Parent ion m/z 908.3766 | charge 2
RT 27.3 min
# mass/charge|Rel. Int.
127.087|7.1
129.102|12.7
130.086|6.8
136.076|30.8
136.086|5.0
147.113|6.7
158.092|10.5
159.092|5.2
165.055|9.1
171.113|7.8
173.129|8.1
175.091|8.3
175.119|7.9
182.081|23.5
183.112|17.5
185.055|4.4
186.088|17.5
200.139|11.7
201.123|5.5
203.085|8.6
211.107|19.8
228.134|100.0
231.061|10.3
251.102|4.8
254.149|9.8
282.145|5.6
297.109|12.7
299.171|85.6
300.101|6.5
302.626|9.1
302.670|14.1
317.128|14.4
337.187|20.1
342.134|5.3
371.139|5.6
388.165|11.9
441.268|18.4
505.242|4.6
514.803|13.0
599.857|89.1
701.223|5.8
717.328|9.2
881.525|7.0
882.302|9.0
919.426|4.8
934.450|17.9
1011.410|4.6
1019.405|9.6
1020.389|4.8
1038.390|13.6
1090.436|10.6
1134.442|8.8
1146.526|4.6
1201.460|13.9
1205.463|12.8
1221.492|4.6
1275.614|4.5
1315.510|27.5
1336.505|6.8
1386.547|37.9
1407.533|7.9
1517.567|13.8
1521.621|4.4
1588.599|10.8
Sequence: INAMANYRPDEEDDY [almost certain, 99%]
Modifications: none
Formula: C76H110N20O30S
Theoretical neutral mass: 1814.7417 Da
Error: -1.7 ppm
Explained intensity: 57%
Backbone bonds with an ion: 10 of 14
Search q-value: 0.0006
Species: Echinococcus multilocularis
Precursor neutral mass: 1814.739 Da
Order not shown by the fragments: I1-N2, P9-D10, E11-D13
Peak identities:
| m/z | ion |
|---|---|
| 136.076 | imm Y |
| 158.092 | int. NA-CO |
| 175.091 | int. AM-CO |
| 182.081 | y1 |
| 186.088 | int. NA |
| 200.139 | a2 |
| 203.085 | int. AM |
| 211.107 | b2-NH3 |
| 228.134 | b2 |
| 231.061 | int. DD |
| 282.145 | b3-NH3 |
| 297.109 | y2 |
| 299.171 | b3 |
| 317.128 | int. NAM |
| 388.165 | int. NAMA |
| 701.223 | int. PDEEDD |
| 882.302 | y7 |
| 934.450 | b8 |
| 1020.389 | y8-H2O |
| 1038.390 | y8 |
| 1146.526 | b10 |
| 1201.460 | y9 |
| 1315.510 | y10 |
| 1386.547 | y11 |
| 1517.567 | y12 |
| 1588.599 | y13 |

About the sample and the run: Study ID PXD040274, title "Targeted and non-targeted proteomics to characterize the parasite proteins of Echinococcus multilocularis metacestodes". Origin (species): Echinococcus multilocularis. Experimental condition: material: metacestode vesicle tissue; method: nanoLC C18, Q Exactive, data-dependent label-free. The proteins underwent trypsin digestion. Fragmentation: HCD.